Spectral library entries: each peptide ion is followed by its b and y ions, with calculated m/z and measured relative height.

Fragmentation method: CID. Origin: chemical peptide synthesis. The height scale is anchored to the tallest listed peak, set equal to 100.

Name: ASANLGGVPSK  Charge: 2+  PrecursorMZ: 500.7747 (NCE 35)
159.076 2 b2
234.145 2 y2
331.198 100 y3
344.156 5 b4
386.222 2 y8(2+)
421.740 15 y9(2+)
430.266 6 y4
457.241 29 b5
465.256 4 y10(2+)
487.287 12 y5
514.262 2 b6
544.309 75 y6
657.393 12 y7
670.352 34 b8
767.405 1 b9
771.436 11 y8
842.473 10 y9
854.437 3 b10

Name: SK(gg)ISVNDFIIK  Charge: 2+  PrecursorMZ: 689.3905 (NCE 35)
260.197 5 y2
330.177 25 b2
373.281 3 y3
424.747 6 y7(2+)
443.261 48 b3
520.349 12 y4
530.293 7 b4
559.796 1 b9(2+)
616.338 1 b10(2+)
629.362 11 b5
635.376 6 y5
645.874 5 y10(2+)
743.405 2 b6
749.419 23 y6
848.488 17 y7
858.432 6 b7
935.520 100 y8
1005.500 4 b8
1048.604 87 y9
1118.584 10 b9
1231.668 8 b10

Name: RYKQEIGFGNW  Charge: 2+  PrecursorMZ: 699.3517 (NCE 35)
205.097 7 y1
319.140 13 y2
320.172 13 b2
353.188 2 b5(2+)
376.162 20 y3
409.730 3 b6(2+)
438.240 2 b7(2+)
448.267 26 b3
511.775 13 b8(2+)
523.230 16 y4
540.285 9 b9(2+)
576.325 26 b4
580.251 39 y5
597.307 83 b10(2+)
621.301 2 y10(2+)
705.368 27 b5
818.452 100 b6
822.378 6 y7
875.473 27 b7
950.437 12 y8
1022.542 44 b8
1078.532 4 y9
1079.563 26 b9
1193.606 12 b10

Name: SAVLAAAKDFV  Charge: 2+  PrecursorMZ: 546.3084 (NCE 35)
258.145 24 b3
265.155 12 y2
325.679 2 y6(2+)
356.721 1 b8(2+)
361.198 3 y7(2+)
371.229 23 b4
380.182 6 y3
414.235 14 b9(2+)
417.740 3 y8(2+)
442.266 42 b5
467.274 10 y9(2+)
487.769 54 b10(2+)
508.277 33 y4
513.303 37 b6
579.314 51 y5
584.340 26 b7
650.351 71 y6
712.435 16 b8
721.388 55 y7
827.462 67 b9
834.472 33 y8
933.540 6 y9
974.531 100 b10

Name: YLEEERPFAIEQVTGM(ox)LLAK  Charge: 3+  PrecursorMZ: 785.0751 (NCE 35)
277.155 3 b2
331.234 4 y3
406.197 2 b3
424.749 2 y8(2+)
444.318 4 y4
488.778 4 y9(2+)
532.756 1 b8(2+)
535.240 3 b4
553.300 4 y10(2+)
568.275 15 b9(2+)
591.353 6 y5
609.842 4 y11(2+)
624.817 23 b10(2+)
645.360 2 y12(2+)
648.375 48 y6
664.282 8 b5
689.338 29 b11(2+)
718.895 2 y13(2+)
749.423 100 y7
753.367 78 b12(2+)
767.421 18 y14(2+)
802.901 63 b13(2+)
820.384 11 b6
845.471 6 y15(2+)
848.491 29 y8
853.425 47 b14(2+)
881.936 2 b15(2+)
909.993 5 y16(2+)
917.436 1 b7
955.454 8 b16(2+)
974.514 11 y17(2+)
976.550 16 y9
1011.996 18 b17(2+)
1039.035 40 y18(2+)
1064.505 6 b8
1068.538 61 b18(2+)
1095.577 8 y19(2+)
1104.056 36 b19(2+)
1105.592 25 y10
1135.542 11 b9
1218.676 2 y11
1248.626 17 b10
1377.668 7 b11
1505.727 2 b12